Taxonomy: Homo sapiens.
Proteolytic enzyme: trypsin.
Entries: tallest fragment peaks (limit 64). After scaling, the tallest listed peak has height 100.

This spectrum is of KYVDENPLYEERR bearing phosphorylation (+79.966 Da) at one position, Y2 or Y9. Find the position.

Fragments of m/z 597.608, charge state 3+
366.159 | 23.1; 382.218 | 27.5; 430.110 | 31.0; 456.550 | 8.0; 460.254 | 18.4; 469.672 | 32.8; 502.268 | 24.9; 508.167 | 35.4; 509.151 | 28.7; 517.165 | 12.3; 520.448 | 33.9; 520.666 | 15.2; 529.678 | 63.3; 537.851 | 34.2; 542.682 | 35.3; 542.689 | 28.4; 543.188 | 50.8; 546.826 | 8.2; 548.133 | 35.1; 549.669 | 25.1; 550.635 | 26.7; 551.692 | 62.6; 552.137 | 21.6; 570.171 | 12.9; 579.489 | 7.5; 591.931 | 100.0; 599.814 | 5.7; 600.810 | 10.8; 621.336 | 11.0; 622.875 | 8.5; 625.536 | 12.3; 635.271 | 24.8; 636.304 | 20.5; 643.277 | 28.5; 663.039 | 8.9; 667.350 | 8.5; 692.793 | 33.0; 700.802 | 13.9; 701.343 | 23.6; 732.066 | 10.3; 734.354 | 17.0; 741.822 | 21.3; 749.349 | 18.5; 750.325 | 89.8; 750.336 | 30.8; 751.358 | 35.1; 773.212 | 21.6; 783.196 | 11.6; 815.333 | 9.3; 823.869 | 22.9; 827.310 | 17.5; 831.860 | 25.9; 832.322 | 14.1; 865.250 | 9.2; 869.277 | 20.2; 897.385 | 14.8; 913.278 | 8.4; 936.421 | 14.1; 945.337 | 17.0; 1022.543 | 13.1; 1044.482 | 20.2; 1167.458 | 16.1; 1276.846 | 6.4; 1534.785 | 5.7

The ion evidence from y9²⁺ at 643.277, b6 at 749.349 and y11²⁺ at 750.325 matches a modified Y9 and not a modification on Y2. KYVDENPLY(+79.97)EERR, modified at Y9.

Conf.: 0.99
Identified fragments:
y3 460.254
prec-NH3³⁺ 591.931
y9²⁺ 643.277
y10²⁺ 700.802
y11-NH3²⁺ 741.822
b6 749.349
y11²⁺ 750.325
y12²⁺ 831.860
y5 832.322